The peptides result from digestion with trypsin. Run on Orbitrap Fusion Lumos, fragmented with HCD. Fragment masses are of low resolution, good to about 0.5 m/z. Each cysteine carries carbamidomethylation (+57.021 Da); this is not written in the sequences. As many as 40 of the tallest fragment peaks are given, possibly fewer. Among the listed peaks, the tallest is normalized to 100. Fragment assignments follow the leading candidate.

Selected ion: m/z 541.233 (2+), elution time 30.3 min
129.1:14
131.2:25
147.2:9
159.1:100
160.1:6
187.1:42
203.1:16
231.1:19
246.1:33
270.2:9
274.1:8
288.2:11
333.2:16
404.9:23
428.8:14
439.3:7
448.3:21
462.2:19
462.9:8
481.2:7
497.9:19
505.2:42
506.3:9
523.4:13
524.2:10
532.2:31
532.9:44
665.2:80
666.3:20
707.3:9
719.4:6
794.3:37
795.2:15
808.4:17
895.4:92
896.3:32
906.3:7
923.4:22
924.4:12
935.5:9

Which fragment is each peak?
y2 +AR = 246.1, y5 +GSD = 505.2, y6 +C = 665.2, y6(2+) = 333.2, y7 +E = 794.3, y8 +T = 895.4, y9(2+) +V = 497.9, b2 +SV = 187.1, b3 +T = 288.2, y8-H2O(2+) = 439.3, b3-H2O = 270.2, a2 = 159.1, y4 or y8(2+) = 448.3, p-H2O(2+) = 532.2, y5 iso1 = 506.3, y6 iso1 = 666.3, y7 iso1 = 795.2, y8 iso1 = 896.3

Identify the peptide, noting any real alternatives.
SVTECGSDAR
Estimated confidence: 99%
Other possibilities: none in contention